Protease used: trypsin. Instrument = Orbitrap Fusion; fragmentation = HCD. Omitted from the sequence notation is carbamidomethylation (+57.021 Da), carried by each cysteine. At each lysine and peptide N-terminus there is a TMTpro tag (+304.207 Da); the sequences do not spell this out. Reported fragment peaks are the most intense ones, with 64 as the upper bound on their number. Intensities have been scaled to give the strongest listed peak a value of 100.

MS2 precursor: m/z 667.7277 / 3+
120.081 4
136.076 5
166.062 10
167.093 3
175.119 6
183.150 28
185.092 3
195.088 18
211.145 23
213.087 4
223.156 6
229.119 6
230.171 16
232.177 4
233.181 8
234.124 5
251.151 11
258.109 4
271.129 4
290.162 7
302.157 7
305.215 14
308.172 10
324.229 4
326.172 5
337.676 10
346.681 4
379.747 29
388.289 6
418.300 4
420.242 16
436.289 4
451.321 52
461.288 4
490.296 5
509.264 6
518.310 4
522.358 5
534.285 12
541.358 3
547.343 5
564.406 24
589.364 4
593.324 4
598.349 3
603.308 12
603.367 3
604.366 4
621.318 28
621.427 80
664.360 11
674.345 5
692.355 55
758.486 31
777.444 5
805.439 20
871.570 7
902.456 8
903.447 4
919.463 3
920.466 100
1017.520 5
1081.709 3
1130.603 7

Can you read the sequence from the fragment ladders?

The 3+ precursor ion, m/z 667.7277, has neutral mass 2000.161 Da.

Here is the y series, read from the C-terminus and starting from water plus a proton (19.018):
y1 451.321: +432.303 = K(+304.21)
y2 564.406: +113.085 = L/I
y3 621.427: +57.021 = G
y4 758.486: +137.059 = H
y5 871.570: +113.084 = L/I
y7 1081.709: +210.139 = a gap (could be L/I + P, in either order)
Delta (MH+ - last y): 919.46 = a gap, not read here

Stepping through the b ions from the N-terminus, beginning from a proton (1.007):
b1 420.242: +419.235 = D with the terminal +304.21
b2 534.285: +114.043 = N
b3 621.318: +87.033 = S
b4 692.355: +71.037 = A
b5 805.439: +113.084 = L/I
b6 920.466: +115.027 = D
b7 1017.520: +97.054 = P
b8 1130.603: +113.083 = L/I

With a calculated mass of 2000.155 Da, DNSALDPIIHGLK is the matched peptide. Caveat: nothing in these steps tells L from I.

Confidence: 99%
Fragment ions: 167.093: int HG-CO, 183.150: int PI-CO, 185.092: int DP-CO, 195.088: int HG, 211.145: int PI, 213.087: int DP, 223.156: int IH-CO, 229.119: int LD, 251.151: int IH, 305.215: cleaved tag, 308.172: int IHG, 324.229: int PII, 326.172: int LDP, 379.747: y4(2+), 420.242: b1, 436.289: y5(2+), 451.321: y1, 461.288: int PIIH, 518.310: int PIIHG, 534.285: b2, 541.358: y7(2+), 564.406: y2, 593.324: a3, 603.308: b3-H2O, 621.318: b3, 621.427: y3, 664.360: a4, 674.345: b4-H2O, 692.355: b4, 758.486: y4, 777.444: a5, 805.439: b5, 871.570: y5, 902.456: b6-H2O, 903.447: b6-NH3, 920.466: b6, 1017.520: b7, 1081.709: y7, 1130.603: b8